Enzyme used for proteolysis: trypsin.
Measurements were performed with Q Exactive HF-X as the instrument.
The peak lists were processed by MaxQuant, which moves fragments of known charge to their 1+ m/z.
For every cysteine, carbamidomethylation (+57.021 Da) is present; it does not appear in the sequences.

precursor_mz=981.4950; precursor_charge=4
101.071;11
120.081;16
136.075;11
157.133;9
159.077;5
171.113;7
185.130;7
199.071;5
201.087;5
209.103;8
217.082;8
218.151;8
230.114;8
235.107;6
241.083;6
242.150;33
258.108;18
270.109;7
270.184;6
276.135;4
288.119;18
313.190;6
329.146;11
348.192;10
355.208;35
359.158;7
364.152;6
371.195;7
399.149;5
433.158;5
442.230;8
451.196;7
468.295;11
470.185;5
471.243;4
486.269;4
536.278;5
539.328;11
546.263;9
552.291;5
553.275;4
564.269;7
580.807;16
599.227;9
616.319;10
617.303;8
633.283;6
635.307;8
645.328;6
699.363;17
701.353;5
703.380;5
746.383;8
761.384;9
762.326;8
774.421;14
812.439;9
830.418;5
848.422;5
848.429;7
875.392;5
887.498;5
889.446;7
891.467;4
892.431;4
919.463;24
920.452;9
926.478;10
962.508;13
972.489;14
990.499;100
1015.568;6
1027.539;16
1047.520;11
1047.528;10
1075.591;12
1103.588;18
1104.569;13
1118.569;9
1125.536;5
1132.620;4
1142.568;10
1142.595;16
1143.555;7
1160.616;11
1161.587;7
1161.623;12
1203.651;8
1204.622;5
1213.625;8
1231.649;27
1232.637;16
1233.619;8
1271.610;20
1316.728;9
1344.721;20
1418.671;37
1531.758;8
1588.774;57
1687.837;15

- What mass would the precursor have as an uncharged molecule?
  Mass (neutral) 3921.951 Da, computed as (m/z − 1.00728) × 4.

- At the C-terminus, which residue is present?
  Lysine (K)

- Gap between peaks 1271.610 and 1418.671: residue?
  The gap amounts to 147.061; the matching residue is phenylalanine (F) at residue mass 147.068.

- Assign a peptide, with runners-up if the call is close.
  TDLRFQSAAIGALQEASEAYLVGLFEDTNLCAIHAK
Probability correct: 99%

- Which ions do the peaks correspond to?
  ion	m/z
y2 +AK	218.151
y3 +H	355.208
y4 +I	468.295
y5 +A	539.328
y6 +C	699.363
y7 +L	812.439
y8 +N	926.478
y9 +T	1027.539
y10 +D	1142.568
y11 +E	1271.610
y12 +F	1418.671
y13 +L	1531.758
y14 +G	1588.774
y15 +V	1687.837
y21 2+	1161.587
b2 +TD	217.082
b4 +LR	486.269
b6 +FQ	761.384
b7 +S	848.429
b8 +A	919.463
b9 +A	990.499
b10 +I	1103.588
b10 2+	552.291
b11 +G	1160.616
b11 2+	580.807
b12 +A	1231.649
b12 2+	616.319
b13 +L	1344.721
b21 2+	1118.569
y10-NH3	1125.536
b2-H2O	199.071
b7-H2O	830.418
b9-H2O	972.489
b11-H2O	1142.595
b12-H2O	1213.625
a8	891.467
a9	962.508
a10	1075.591
a12	1203.651
a13	1316.728
internal-AI-CO	157.133
internal-SA	159.077
internal-IG	171.113
internal-AI	185.130
internal-EA	201.087
internal-HA	209.103
internal-SAA	230.114
internal-AY	235.107
internal-LQ	242.150
internal-QE	258.108
internal-EAS-H2O	270.109
internal-FQ	276.135
internal-EAS	288.119
internal-QEA	329.146
internal-AYL	348.192
internal-ASEA	359.158
internal-EAY	364.152
internal-LQE	371.195
internal-ALQE	442.230
Imm-Q	101.071
Imm-F	120.081
Imm-Y	136.075
b11 iso1	1161.623

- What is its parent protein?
  Histone H3.3 (H3-3b, P84245), residues 81 to 116; the same sequence is also encoded elsewhere (other genes: 3).

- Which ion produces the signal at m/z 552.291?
  mz=552.291; ion=b10 2+; description=the first 10 residues (TDLRFQSAAI), charge 2+